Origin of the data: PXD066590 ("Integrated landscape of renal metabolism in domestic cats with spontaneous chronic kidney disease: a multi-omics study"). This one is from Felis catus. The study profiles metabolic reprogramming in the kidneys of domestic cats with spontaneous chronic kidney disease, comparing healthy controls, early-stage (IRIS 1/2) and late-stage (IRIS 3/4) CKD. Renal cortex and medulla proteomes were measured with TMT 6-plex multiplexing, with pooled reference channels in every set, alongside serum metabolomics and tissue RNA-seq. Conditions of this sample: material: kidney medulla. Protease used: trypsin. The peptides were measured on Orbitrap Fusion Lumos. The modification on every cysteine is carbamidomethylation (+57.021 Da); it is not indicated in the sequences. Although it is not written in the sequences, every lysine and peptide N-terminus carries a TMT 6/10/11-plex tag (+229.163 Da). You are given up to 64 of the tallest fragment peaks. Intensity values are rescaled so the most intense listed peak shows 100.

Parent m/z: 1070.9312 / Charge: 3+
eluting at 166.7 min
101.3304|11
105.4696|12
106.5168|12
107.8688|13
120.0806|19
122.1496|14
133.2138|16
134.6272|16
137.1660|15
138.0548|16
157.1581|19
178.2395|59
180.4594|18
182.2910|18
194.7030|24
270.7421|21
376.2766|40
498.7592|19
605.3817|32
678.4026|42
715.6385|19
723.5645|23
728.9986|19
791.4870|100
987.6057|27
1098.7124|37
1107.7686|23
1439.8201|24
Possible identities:
#1 LTFSIPVIDDFFFPDEPVALLTQK	90%
Modified residues: only the fixed ones; Formula: C149[13C]8H238N28[15N]2O41; Calculated monoisotopic mass: 3209.7670 Da; Explained intensity: 45%; Bonds covered: 7 of 23; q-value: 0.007
Labelled peaks: 120.0806 [imm F]; 376.2766 [y1+]; 605.3817 [y3+]; 678.4026 [b4+]; 791.4870 [b5+]; 987.6057 [b7+]; 1098.7124 [y8+]; 1439.8201 [y11+]